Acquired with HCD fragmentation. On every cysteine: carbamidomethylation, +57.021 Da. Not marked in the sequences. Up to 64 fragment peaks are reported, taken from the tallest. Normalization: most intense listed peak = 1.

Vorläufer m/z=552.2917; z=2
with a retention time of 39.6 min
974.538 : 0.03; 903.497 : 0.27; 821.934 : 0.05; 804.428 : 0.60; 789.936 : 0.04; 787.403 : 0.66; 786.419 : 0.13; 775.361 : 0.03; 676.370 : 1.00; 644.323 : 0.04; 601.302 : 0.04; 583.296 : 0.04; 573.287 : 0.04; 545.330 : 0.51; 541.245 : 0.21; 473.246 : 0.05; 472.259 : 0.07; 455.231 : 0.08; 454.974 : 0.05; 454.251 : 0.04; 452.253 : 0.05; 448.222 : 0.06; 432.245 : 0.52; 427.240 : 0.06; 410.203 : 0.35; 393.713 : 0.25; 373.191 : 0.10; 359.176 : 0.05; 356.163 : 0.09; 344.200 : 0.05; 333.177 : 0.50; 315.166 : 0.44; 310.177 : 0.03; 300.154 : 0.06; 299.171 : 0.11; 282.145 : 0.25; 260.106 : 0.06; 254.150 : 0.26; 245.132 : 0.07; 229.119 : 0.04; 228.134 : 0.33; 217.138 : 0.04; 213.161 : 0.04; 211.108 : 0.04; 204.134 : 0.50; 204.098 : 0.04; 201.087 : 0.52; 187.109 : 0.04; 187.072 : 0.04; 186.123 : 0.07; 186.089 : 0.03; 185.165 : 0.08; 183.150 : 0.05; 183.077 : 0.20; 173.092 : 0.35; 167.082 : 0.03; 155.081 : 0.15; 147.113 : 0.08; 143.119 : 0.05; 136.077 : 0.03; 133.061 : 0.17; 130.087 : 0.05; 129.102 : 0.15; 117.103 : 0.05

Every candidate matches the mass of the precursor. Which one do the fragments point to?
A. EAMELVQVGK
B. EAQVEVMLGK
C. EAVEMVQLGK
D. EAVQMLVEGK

(D)

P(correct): 0.99
Assignments: 129.102 = y1-H2O, 130.087 = y1-NH3, 147.113 = y1, 173.092 = a2, 183.077 = b2-H2O, 185.165 = internal LV-CO, 186.123 = y2-H2O, 187.072 = internal EG, 187.109 = y2-NH3, 201.087 = b2, 204.134 = y2, 211.108 = internal VE-H2O, 213.161 = internal LV, 217.138 = internal ML-CO, 228.134 = internal VQ, 229.119 = internal VE, 245.132 = internal ML, 260.106 = internal QM, 282.145 = b3-H2O, 299.171 = internal AVQ, 300.154 = b3, 315.166 = y3-H2O, 333.177 = y3, 344.200 = internal MLV, 359.176 = internal VQM, 373.191 = internal QML, 393.713 = y7-H2O²⁺, 410.203 = b4-H2O, 432.245 = y4, 452.253 = y8²⁺, 472.259 = internal VQML, 473.246 = internal MLVE, 541.245 = b5-H2O, 545.330 = y5, 676.370 = y6, 786.419 = y7-H2O, 787.403 = y7-NH3, 804.428 = y7, 903.497 = y8, 974.538 = y9